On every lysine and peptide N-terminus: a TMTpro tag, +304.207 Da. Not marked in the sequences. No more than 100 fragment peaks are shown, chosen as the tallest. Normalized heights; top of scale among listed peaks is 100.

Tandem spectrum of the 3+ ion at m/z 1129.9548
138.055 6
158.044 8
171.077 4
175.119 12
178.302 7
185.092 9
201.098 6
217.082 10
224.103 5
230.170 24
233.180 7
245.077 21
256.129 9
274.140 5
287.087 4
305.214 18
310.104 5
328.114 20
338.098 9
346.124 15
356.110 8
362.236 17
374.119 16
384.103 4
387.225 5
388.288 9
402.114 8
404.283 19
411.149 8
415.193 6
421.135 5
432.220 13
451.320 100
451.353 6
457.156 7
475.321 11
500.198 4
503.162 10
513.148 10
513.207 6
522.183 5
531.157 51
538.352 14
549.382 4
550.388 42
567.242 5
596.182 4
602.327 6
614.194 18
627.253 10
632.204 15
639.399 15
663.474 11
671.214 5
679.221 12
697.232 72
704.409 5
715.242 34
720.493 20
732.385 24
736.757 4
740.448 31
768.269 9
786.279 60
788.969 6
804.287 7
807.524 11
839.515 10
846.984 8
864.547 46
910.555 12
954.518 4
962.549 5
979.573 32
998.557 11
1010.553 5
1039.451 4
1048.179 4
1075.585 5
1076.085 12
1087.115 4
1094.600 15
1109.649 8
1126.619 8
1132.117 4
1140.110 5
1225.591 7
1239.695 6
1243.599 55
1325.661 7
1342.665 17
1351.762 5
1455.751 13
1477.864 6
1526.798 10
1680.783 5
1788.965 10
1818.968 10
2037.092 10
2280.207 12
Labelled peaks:
451.320 y1
740.448 y4
404.283 b1
305.214 whole tag
639.399 y3
538.352 y2
1076.085 b14^2 M+1
910.555 y6
475.321 b2
2037.092 b13
839.515 y5
1109.649 y8
788.969 b9^2
1477.864 b8
1075.585 b14^2
1140.110 b15^2
954.518 b12^2
Putative IDs:
- VAPSKWEAVDESELEAQAVTTSK (confidence 99%)
Modified residues: only the fixed ones
Formula: C131[13C]21H246N30[15N]6O49
Calculated mass: 3386.8391 Da
Mass error: +1.0 ppm
Cleavages seen: 14 of 22
Protein match: U2 snRNP-associated SURP motif-containing protein (U2surp, Q6NV83)
Precursor neutral mass: 3386.843 Da

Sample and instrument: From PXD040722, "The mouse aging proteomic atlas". The sample was obtained from Mus musculus. Sample details: strain: C57BL/6J; genotype: wild type; mixed in run: ages 6, 15, 24 and 30 months. Protein digestion was performed with trypsin. The peptides were measured on Orbitrap Fusion Lumos.